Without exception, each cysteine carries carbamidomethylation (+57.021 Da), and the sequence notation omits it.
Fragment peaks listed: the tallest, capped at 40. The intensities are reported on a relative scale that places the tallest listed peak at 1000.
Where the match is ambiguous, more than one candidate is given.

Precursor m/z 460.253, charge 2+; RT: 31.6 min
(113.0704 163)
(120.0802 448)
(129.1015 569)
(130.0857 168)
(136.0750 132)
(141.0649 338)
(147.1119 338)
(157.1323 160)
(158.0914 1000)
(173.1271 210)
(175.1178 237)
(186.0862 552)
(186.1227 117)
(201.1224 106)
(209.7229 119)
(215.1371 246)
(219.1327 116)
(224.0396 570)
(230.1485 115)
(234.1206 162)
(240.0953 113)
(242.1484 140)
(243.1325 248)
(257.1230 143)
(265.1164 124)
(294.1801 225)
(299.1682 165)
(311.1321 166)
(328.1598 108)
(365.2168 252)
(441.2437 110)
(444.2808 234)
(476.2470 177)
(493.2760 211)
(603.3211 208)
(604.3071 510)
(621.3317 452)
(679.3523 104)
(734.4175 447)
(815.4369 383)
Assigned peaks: y1 = 147.1119; y2 = 294.1801; y3 = 365.2168; y4 = 493.2760; y5 = 621.3317; y6 = 734.4175; b2 = 186.0862; b3 = 299.1682; y1-H2O = 129.1015; y1-NH3 = 130.0857; y4-NH3 = 476.2470; y5-NH3 = 604.3071; a2 = 158.0914; internal IQ = 242.1484; internal QQ = 257.1230; internal QQA = 328.1598; internal AIQQ = 441.2437; immonium F = 120.0802
Ranking:
#1 NAIQQAFK, probability 0.99
Modifications: none | Elemental formula: C41H66N12O12 | Calculated mass: 918.4923 Da | Backbone bonds with an ion: 6 of 7 | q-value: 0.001 | Precursor neutral mass: 918.491 Da

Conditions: Proteins were subjected to digestion with trypsin. Instrument = Q Exactive HF-X.